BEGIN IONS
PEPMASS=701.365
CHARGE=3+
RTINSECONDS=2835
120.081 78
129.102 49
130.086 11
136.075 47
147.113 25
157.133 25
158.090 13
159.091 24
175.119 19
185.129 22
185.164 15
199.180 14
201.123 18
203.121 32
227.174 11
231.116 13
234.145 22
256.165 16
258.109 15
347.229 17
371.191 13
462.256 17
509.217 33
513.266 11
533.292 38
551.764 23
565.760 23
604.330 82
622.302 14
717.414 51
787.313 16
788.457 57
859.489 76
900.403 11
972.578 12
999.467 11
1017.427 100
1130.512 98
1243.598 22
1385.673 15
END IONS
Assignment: MVQEREEDLLAAIAADLSK (99%)
Modifications: none; Chemical formula: C89H152N24O32S; Precursor neutral mass: 2101.073 Da
Peak labels: y1 147.113 | y2 234.145 | y3 347.229 | y4 462.256 | y5 533.292 | y6 604.330 | y7 717.414 | y8 788.457 | y9 859.489 | y10 972.578 | b2 231.116 | b8 1017.427 | b8++ 509.217 | b9 1130.512 | b9++ 565.760 | b10 1243.598 | b10++ 622.302 | b12 1385.673 | y1-H2O 129.102 | y1-NH3 130.086 | a2 203.121 | internal LA-CO 157.133 | internal LA 185.129 | internal LL-CO 199.180 | internal LS 201.123 | internal LL 227.174 | internal LAA 256.165 | internal QE 258.109 | internal IAAD 371.191

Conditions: The proteins underwent trypsin digestion. Spectra were recorded on Q Exactive HF using HCD fragmentation.